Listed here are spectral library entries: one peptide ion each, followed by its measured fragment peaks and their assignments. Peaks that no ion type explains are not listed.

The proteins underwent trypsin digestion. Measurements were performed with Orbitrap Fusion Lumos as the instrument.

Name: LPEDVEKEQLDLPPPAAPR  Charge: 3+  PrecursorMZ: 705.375
175.119 <23> [y1]
183.149 <7> [a2]
211.144 <5> [b2]
240.134 <6> [int. PAA]
272.169 <6> [y2]
337.186 <5> [int. PPAA]
342.128 <10> [int. PED]
434.237 <6> [int. PPPAA]
441.197 <6> [int. PEDV]
511.298 <45> [y5]
570.237 <6> [int. PEDVE]
591.321 <5> [y6-NH3]
608.348 <100> [y6]
683.314 <10> [b6]
688.366 <5> [y7-NH3]
818.484 <19> [y8]
933.504 <12> [y9]
1046.600 <5> [y10]
1068.504 <6> [b9]
1174.646 <5> [y11]
1296.613 <7> [b11]
Estimated confidence: very strong, 99%

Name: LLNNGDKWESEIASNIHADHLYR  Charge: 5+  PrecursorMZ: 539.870
175.119 <24> [y1]
199.181 <50> [a2]
217.082 <7> [int. ES]
223.156 <12> [int. IH-CO]
227.176 <19> [b2]
251.150 <13> [int. IH]
338.182 <7> [y2]
451.267 <6> [y3]
569.795 <5> [y9 2+]
570.284 <5> [b10-H2O 2+]
588.326 <28> [y4]
703.353 <25> [y5]
774.387 <46> [y6]
911.446 <80> [y7]
1024.521 <14> [y8]
1225.602 <59> [y10]
1278.624 <12> [y11-H2O]
1296.643 <100> [y11]
1409.727 <36> [y12]
1538.765 <7> [y13]
1625.790 <19> [y14]
1754.841 <9> [y15]
1940.945 <9> [y16]
Estimated confidence: very strong, 99%

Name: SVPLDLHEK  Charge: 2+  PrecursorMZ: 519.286
110.071 <14> [immonium H]
129.102 <30> [y1-H2O]
130.086 <12> [y1-NH3]
147.112 <27> [y1]
159.113 <30> [a2]
187.107 <11> [b2]
258.146 <5> [y2-H2O]
413.214 <10> [y3]
526.297 <7> [y4]
576.312 <6> [int. PLDLH]
641.324 <27> [y5]
705.352 <7> [int. PLDLHE]
754.408 <27> [y6]
851.459 <100> [y7]
Estimated confidence: very strong, 99%

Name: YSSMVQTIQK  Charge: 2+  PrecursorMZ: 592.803
129.102 <12> [y1-H2O]
130.086 <6> [y1-NH3]
136.076 <100> [immonium Y]
147.112 <12> [y1]
191.085 <7> [int. SM-CO]
219.080 <8> [int. SM]
223.108 <49> [a2]
228.134 <6> [int. VQ]
233.092 <15> [b2-H2O]
251.103 <17> [b2]
257.160 <9> [y2-H2O]
258.145 <17> [y2-NH3]
275.171 <15> [y2]
306.111 <4> [int. SSM]
311.172 <5> [int. VQT-H2O]
320.124 <24> [b3-H2O]
329.182 <5> [int. VQT]
338.135 <8> [b3]
343.195 <4> [int. QTI]
359.174 <4> [int. MVQ]
388.256 <11> [y3]
446.204 <22> [int. SMVQ]
489.303 <25> [y4]
599.351 <9> [y5-H2O]
600.337 <15> [y5-NH3]
617.362 <34> [y5]
716.427 <52> [y6]
847.468 <19> [y7]
934.497 <58> [y8]
1003.519 <5> [y9-H2O]
1021.533 <41> [y9]
Estimated confidence: very strong, 99%